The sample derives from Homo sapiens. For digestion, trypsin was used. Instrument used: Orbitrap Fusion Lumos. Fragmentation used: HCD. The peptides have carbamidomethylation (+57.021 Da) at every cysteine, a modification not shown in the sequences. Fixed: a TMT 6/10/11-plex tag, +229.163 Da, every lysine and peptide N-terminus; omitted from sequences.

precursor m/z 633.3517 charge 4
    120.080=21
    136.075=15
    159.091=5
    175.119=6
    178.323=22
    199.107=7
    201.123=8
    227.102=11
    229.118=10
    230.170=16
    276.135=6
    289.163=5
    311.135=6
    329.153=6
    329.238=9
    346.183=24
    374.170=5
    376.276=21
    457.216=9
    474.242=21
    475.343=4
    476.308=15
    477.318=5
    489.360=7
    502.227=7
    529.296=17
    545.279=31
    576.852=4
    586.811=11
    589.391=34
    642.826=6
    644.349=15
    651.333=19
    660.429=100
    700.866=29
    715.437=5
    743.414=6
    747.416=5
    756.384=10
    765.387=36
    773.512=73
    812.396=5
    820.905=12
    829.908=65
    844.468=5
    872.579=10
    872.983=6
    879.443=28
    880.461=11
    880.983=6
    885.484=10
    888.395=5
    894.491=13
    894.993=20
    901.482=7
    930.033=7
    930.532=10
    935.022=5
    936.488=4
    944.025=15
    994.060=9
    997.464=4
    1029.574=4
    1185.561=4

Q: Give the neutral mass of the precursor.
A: The calculation (m/z − 1.00728) × 4 returns 2529.378 Da.

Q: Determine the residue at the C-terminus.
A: Arginine, written R.

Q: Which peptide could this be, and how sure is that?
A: VFLALVEEVEDRGTVVAQGGGR
How sure: 0.99

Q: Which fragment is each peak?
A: 175.119 (y1), 289.163 (y3), 346.183 (y4), 474.242 (y5), 545.279 (y6), 644.349 (y7), 743.414 (y8), 844.468 (y9), 901.482 (y10), 529.296 (y11++), 586.811 (y12++), 651.333 (y13++), 700.866 (y14++), 765.387 (y15++), 829.908 (y16++), 879.443 (y17++), 329.238 (b1), 476.308 (b2), 589.391 (b3), 660.429 (b4), 773.512 (b5), 872.579 (b6), 894.491 (b14++), 944.025 (b15++), 329.153 (y4-NH3), 457.216 (y5-NH3), 756.384 (y15-H2O++), 820.905 (y16-H2O++), 885.484 (b14-H2O++), 935.022 (b15-H2O++), 201.123 (int. TV), 229.118 (int. VE), 120.080 (imm. F), 230.170 (whole tag), 894.993 (b14++ M+1)

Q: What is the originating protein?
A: Protein unc-45 homolog A (UNC45A, Q9H3U1), residues 670 to 691.

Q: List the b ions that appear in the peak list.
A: b1, b2, b3, b4, b5, b6, b14 and b15.

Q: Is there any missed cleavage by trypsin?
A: Missed cleavages: 1; C-terminal to R12.